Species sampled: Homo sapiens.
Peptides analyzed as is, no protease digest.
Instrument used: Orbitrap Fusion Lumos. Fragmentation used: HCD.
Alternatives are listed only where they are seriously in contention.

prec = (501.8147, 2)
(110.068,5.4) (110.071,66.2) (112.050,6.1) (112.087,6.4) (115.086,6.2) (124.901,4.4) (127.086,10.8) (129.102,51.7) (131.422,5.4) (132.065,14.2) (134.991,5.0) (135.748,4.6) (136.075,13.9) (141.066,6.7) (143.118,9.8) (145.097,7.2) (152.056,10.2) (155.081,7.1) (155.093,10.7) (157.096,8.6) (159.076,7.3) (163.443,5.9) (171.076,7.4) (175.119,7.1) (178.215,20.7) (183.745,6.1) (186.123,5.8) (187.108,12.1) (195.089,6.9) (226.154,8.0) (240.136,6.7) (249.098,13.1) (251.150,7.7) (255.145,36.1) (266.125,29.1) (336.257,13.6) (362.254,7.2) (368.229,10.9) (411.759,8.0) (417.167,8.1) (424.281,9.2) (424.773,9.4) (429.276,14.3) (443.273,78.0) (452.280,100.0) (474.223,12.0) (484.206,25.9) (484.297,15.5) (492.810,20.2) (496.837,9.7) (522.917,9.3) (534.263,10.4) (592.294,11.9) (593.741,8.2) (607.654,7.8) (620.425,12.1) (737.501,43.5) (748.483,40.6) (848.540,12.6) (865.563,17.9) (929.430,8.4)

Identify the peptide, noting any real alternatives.
1. HQKKILHV 0.98

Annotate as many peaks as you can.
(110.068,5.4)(n/a) (110.071,66.2)(imm H) (112.050,6.1)(n/a) (112.087,6.4)(n/a) (115.086,6.2)(n/a) (124.901,4.4)(n/a) (127.086,10.8)(n/a) (129.102,51.7)(n/a) (131.422,5.4)(n/a) (132.065,14.2)(n/a) (134.991,5.0)(n/a) (135.748,4.6)(n/a) (136.075,13.9)(n/a) (141.066,6.7)(n/a) (143.118,9.8)(n/a) (145.097,7.2)(n/a) (152.056,10.2)(n/a) (155.081,7.1)(n/a) (155.093,10.7)(n/a) (157.096,8.6)(n/a) (159.076,7.3)(n/a) (163.443,5.9)(n/a) (171.076,7.4)(n/a) (175.119,7.1)(n/a) (178.215,20.7)(n/a) (183.745,6.1)(n/a) (186.123,5.8)(n/a) (187.108,12.1)(n/a) (195.089,6.9)(n/a) (226.154,8.0)(n/a) (240.136,6.7)(n/a) (249.098,13.1)(b(2)-NH3+) (251.150,7.7)(n/a) (255.145,36.1)(y(2)+) (266.125,29.1)(b(2)+) (336.257,13.6)(n/a) (362.254,7.2)(n/a) (368.229,10.9)(y(3)+) (411.759,8.0)(n/a) (417.167,8.1)(n/a) (424.281,9.2)(n/a) (424.773,9.4)(y(7)-NH3++) (429.276,14.3)(n/a) (443.273,78.0)(b(7)++) (452.280,100.0)(n/a) (474.223,12.0)(n/a) (484.206,25.9)(n/a) (484.297,15.5)(n/a) (492.810,20.2)(precursor-H2O++) (496.837,9.7)(n/a) (522.917,9.3)(n/a) (534.263,10.4)(n/a) (592.294,11.9)(n/a) (593.741,8.2)(n/a) (607.654,7.8)(n/a) (620.425,12.1)(n/a) (737.501,43.5)(y(6)+) (748.483,40.6)(b(6)+) (848.540,12.6)(y(7)-NH3+) (865.563,17.9)(y(7)+) (929.430,8.4)(n/a)

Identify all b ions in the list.
b2, b6 and b7.

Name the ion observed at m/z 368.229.
That's y(3)+ at m/z 368.229, in other words the last 3 residues (LHV), charge 1+.